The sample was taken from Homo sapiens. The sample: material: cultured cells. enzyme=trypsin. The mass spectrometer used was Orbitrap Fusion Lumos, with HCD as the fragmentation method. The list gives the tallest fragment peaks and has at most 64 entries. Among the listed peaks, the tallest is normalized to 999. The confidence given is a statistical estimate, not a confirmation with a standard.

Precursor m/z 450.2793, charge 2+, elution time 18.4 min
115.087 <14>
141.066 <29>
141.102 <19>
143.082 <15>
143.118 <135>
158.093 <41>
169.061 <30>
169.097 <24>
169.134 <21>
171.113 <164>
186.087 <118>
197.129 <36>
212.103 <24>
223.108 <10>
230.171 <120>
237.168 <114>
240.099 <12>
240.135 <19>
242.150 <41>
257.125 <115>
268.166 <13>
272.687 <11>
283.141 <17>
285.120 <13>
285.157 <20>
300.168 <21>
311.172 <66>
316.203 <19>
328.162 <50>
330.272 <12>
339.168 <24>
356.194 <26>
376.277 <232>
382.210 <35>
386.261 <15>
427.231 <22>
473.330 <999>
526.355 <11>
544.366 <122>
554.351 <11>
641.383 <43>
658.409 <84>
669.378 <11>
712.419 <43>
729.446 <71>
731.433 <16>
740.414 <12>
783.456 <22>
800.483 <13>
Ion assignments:
ion	m/z
internal AA-CO	115.087
internal AP-CO	141.102
internal AA	143.082
a2	143.118
internal AN-CO	158.093
internal AP	169.097
b2	171.113
internal AN	186.087
tag ion	230.171
b3	242.150
internal AAN	257.125
internal NAP	283.141
internal AANA	328.162
b4-NH3	339.168
b4	356.194
y1	376.277
b5	427.231
y2	473.330
y3-H2O	526.355
y3	544.366
y4-NH3	641.383
y4	658.409
y5-NH3	712.419
y5	729.446
y6-NH3	783.456
y6	800.483
Candidate peptides:
1. VAANAPK(tmt) (confident, 99%)
Mods: a TMT 6/10/11-plex tag on K7 | Monoisotopic mass: 898.5439 Da | Mass error: +0.2 ppm | Bonds covered: 6 of 6 | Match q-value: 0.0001 | Protein: Clathrin heavy chain 1 (CLTC, Q00610) | Taxon: Homo sapiens